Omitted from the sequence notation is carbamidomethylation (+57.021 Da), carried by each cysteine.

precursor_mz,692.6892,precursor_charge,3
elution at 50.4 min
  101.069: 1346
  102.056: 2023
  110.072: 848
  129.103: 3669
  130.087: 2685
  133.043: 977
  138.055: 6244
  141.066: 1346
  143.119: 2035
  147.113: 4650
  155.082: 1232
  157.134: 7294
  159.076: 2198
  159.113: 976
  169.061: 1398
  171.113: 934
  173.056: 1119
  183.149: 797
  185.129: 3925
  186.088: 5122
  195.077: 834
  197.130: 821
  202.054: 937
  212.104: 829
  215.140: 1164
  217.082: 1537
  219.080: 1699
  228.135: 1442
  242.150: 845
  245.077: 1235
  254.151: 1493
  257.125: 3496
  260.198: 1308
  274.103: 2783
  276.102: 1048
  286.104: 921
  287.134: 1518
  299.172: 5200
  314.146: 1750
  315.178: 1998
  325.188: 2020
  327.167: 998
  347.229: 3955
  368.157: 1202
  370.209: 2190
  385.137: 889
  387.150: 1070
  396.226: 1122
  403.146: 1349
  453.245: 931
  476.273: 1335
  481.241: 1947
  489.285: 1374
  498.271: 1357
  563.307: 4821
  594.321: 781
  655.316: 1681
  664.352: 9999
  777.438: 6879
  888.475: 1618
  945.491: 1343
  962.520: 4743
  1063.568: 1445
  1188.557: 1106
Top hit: ALNAAGITGDETGQLTSESLK
Confidence: 99%
Chemical formula: C86H146N24O35; Precursor error: +3.6 ppm; Bonds covered: 13 of 20; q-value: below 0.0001; Source protein: phenylalanine--tRNA ligase (HMPREF9195_00394, A0AA87TFL4); Residues the ladder does not order: A1-L2, A5-G6, I7-E11, G13-Q14
Peak identities:
  101.069: 1346 = ?
  102.056: 2023 = Imm-E
  110.072: 848 = ?
  129.103: 3669 = y1-H2O
  130.087: 2685 = y1-NH3
  133.043: 977 = ?
  138.055: 6244 = ?
  141.066: 1346 = TG-H2O internal
  143.119: 2035 = GI-CO internal
  147.113: 4650 = y1
  155.082: 1232 = ?
  157.134: 7294 = a2
  159.076: 2198 = TG internal
  159.113: 976 = ?
  169.061: 1398 = ?
  171.113: 934 = GI internal
  173.056: 1119 = GD internal
  183.149: 797 = ?
  185.129: 3925 = b2
  186.088: 5122 = NA internal
  195.077: 834 = ?
  197.130: 821 = IT-H2O internal
  202.054: 937 = ?
  212.104: 829 = ?
  215.140: 1164 = IT internal
  217.082: 1537 = SE internal
  219.080: 1699 = ?
  228.135: 1442 = LN internal
  242.150: 845 = QL internal
  245.077: 1235 = DE internal
  254.151: 1493 = ?
  257.125: 3496 = NAA internal
  260.198: 1308 = y2
  274.103: 2783 = TGD internal
  276.102: 1048 = ?
  286.104: 921 = ?
  287.134: 1518 = TGQ internal
  299.172: 5200 = b3
  314.146: 1750 = NAAG internal
  315.178: 1998 = ?
  325.188: 2020 = ?
  327.167: 998 = ?
  347.229: 3955 = y3
  368.157: 1202 = ?
  370.209: 2190 = b4
  385.137: 889 = ?
  387.150: 1070 = ?
  396.226: 1122 = ?
  403.146: 1349 = TGDE internal
  453.245: 931 = ?
  476.273: 1335 = y4
  481.241: 1947 = b6-NH3
  489.285: 1374 = ?
  498.271: 1357 = b6
  563.307: 4821 = y5
  594.321: 781 = b7-NH3
  655.316: 1681 = ?
  664.352: 9999 = y6
  777.438: 6879 = y7
  888.475: 1618 = y8-NH3
  945.491: 1343 = y9-NH3
  962.520: 4743 = y9
  1063.568: 1445 = y10
  1188.557: 1106 = ?

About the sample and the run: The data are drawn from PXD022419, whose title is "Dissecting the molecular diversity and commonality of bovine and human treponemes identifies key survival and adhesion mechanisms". The sample: material: cell pellet. Protease used: trypsin. Recorded on Q Exactive.